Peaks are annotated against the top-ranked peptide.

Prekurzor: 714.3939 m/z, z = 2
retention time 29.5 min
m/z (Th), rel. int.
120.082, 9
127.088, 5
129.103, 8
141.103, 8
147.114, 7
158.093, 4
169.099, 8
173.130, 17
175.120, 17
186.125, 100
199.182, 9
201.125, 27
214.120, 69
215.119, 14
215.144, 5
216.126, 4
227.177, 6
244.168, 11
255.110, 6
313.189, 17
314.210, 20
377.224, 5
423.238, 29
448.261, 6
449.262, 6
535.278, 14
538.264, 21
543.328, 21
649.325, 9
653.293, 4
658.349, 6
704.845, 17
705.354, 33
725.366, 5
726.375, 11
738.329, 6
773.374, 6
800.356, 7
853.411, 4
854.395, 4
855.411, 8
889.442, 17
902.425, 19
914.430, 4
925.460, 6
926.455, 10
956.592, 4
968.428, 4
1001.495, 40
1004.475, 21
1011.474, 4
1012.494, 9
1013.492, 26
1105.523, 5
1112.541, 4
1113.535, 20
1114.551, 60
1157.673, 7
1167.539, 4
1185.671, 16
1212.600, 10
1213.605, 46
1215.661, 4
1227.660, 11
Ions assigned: y1 +R (175.120), y5 (543.328), y6 +D (658.349), y7 +D (773.374), y8 +E (902.425), y9 +V (1001.495), y11 +LI (1227.660), b2 +TV (201.125), b3 +L (314.210), y1-NH3 (158.093), a2 (173.130)
Peptide candidates:
1) TVLIVEDDPLSAR | 99%
PTMs: none
Molecular formula: C62H106N16O22
Calculated monoisotopic mass: 1426.7668 Da
Intensity explained: 20%
Bond coverage: 8 of 12
Probable second peptide in the scan: NVVTSAEFEAMVK [z=2] - y1 (147.114), b2 (214.120), b3 (313.189), y3 (377.224), y4 (448.261), y7 (853.411), y10 (1112.541)

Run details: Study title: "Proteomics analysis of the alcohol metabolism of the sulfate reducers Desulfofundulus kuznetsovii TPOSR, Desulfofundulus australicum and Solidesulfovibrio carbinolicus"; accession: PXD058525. Cleavage enzyme: trypsin. Acquisition: HCD on Orbitrap Exploris 480.